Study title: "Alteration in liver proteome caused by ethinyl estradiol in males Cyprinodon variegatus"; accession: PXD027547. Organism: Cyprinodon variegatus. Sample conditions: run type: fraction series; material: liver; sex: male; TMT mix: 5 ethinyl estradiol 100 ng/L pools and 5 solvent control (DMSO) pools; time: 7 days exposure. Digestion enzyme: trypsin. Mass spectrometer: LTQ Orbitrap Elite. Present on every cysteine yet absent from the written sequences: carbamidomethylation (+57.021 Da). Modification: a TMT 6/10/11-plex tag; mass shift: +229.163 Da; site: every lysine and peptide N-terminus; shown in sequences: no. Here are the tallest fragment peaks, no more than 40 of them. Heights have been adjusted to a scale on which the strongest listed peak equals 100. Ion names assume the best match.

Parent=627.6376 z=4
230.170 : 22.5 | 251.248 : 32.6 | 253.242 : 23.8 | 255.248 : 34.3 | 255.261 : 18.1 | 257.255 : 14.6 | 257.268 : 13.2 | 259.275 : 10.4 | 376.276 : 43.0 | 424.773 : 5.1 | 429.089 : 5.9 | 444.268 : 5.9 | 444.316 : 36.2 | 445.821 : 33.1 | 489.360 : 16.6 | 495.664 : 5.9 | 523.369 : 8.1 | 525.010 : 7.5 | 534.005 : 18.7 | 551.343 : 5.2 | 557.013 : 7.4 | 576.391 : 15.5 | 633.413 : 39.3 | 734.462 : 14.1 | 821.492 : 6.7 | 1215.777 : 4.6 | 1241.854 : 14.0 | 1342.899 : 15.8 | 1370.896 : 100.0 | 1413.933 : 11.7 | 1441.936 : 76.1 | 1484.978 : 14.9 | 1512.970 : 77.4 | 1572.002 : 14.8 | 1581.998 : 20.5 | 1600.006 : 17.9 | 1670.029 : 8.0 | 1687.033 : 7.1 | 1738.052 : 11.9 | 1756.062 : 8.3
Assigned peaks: 376.276 y1 +K, 489.360 y2 +I, 576.391 y3 +S, 633.413 y4 +G, 734.462 y5 +T, 821.492 y6 +S, 523.369 b3 2+ +KTK, 1241.854 b5 +PV, 1370.896 b6 +E, 1441.936 b7 +A, 1512.970 b8 +A, 1600.006 b9 +S, 534.005 b9 3+, 1687.033 b10 +S, 1581.998 b9-H2O, 1756.062 b11-H2O, 1342.899 a6, 1413.933 a7, 1484.978 a8, 1572.002 a9, 230.170 whole tag
Matches:
1) KTKPVEAASSSTGSIK: 99%
PTMs: only the fixed ones; Molecular formula: C99[13C]16H199N23[15N]4O33; Calculated mass: 2506.5142 Da; Error: +2.8 ppm; Matched intensity: 66%; Cleavages seen: 12 of 15; Protein match: Cortactin (A0A3Q2DF18); Location: 329-344; Neutral mass: 2506.521 Da; Cleavage: one end was not made by the enzyme